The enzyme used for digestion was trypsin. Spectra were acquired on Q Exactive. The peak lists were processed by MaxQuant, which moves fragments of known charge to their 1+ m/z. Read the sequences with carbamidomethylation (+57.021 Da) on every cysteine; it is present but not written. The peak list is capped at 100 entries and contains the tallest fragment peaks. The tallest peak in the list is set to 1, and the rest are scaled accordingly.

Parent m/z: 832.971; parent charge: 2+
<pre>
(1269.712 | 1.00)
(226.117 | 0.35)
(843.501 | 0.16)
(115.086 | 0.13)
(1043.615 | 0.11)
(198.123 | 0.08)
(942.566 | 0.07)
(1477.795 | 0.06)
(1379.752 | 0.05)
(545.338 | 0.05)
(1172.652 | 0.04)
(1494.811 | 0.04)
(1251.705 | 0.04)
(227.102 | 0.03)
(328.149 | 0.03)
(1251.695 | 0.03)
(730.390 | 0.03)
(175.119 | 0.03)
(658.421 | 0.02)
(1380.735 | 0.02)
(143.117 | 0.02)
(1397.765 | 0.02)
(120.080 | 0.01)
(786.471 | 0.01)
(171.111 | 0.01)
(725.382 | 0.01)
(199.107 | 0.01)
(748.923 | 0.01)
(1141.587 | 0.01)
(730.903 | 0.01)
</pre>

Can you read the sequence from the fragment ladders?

A precursor at m/z 832.971 with charge 2+ means a neutral mass of 1663.927 Da.

y-ion series, C-terminus onward, starting at 19.018 (water plus a proton):
y1 175.119: +156.101 = R
y ion 545.338: +370.219 = a gap (residues unknown)
y ion 658.421: +113.083 = L/I
y ion 786.471: +128.050 = Q
y ion 843.501: +57.030 = G
y ion 942.566: +99.065 = V
y ion 1043.615: +101.049 = T
y ion 1172.652: +129.037 = E
y ion 1269.712: +97.060 = P
y ion 1397.765: +128.053 = Q
y ion 1494.811: +97.046 = P
How far from the last y ion to MH+? 170.12 = a gap that may be A + V, or G + L/I (this step gives no order)

Reading, N- to C-terminus: {170.12}PQPETVGQL{370.219}R (unresolved stretches are given as masses). Leu and Ile weigh the same, so both are written L.

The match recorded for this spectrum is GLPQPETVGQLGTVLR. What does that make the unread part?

Gap 170.12 -> GL (170.106)
Gap 370.219 -> GTVL (370.222)
Whole peptide: calculated 1663.926 Da, measured 1663.927.

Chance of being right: 99%
Ions assigned:
1269.712	y(12)+
226.117	internal PQ
843.501	y(8)+
1043.615	y(10)+
198.123	internal PQ-CO
942.566	y(9)+
1477.795	y(14)-NH3+
1379.752	y(13)-H2O+
545.338	y(5)+
1172.652	y(11)+
1494.811	y(14)+
1251.705	y(12)-H2O+
227.102	internal PE
328.149	internal PET
175.119	y(1)+
658.421	y(6)+
1380.735	y(13)-NH3+
143.117	a(2)+
1397.765	y(13)+
786.471	y(7)+
171.111	b(2)+
199.107	internal PE-CO